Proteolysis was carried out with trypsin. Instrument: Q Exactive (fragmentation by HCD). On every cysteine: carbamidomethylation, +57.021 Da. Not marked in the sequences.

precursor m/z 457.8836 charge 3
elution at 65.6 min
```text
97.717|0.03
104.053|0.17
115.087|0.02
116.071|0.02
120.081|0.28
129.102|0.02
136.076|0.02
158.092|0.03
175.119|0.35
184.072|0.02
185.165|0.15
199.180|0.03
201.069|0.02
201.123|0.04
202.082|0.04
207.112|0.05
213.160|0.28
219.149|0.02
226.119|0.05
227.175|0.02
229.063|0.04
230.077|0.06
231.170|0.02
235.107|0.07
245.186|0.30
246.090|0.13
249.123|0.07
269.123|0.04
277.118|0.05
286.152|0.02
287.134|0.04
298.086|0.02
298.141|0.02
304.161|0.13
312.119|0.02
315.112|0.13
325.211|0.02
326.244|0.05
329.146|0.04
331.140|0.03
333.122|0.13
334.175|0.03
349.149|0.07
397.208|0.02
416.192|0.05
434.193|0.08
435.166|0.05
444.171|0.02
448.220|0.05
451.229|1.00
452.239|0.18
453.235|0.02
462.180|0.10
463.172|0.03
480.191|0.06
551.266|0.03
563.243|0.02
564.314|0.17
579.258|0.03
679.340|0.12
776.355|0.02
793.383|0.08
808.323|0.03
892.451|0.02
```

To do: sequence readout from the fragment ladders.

Precursor record: m/z 457.8836 | charge 3+ | neutral mass 1370.629 Da.

y ions in order from the C-terminus, measured from water plus a proton (19.018):
y1 175.119: +156.101 = R
y2 304.161: +129.042 = E
y3 451.229: +147.068 = F
y4 564.314: +113.085 = L/I
y5 679.340: +115.026 = D
y6 793.383: +114.043 = N
y7 892.451: +99.068 = V
From the last y ion to the intact peptide (MH+): 479.19 = residues not identified by this step

b ladder from the N-terminus, baseline proton = 1.007:
b2 246.090: +245.083 = a gap that fits M + N (order open)
b3 333.122: +87.032 = S
b4 480.191: +147.069 = F
b5 579.258: +99.067 = V
b7 808.323: +229.065 = a gap that fits D + N (order open)

Combined: [245.083]SFVNDLFER. These steps give only the mass of each gap. I and L are not distinguished.

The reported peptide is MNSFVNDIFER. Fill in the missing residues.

MN accounts for the 245.083 gap (calc. 245.083).
The whole peptide comes to 1370.629 Da, against 1370.629 measured.

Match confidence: secure
Annotation:
  104.053 imm M
  120.081 imm F
  158.092 y1-17
  175.119 y1
  184.072 int NS-18
  202.082 int NS
  207.112 int SF-28
  226.119 y3^2
  229.063 b2-17
  230.077 int ND
  235.107 int SF
  246.090 b2
  249.123 int FE-28
  277.118 int FE
  286.152 y2-18
  287.134 y2-17
  304.161 y2
  315.112 b3-18
  329.146 int VND
  331.140 int NSF-18
  333.122 b3
  334.175 int SFV
  349.149 int NSF
  448.220 int NSFV
  451.229 y3
  462.180 b4-18
  480.191 b4
  551.266 a5
  564.314 y4
  579.258 b5
  679.340 y5
  776.355 y6-17
  793.383 y6
  808.323 b7
  892.451 y7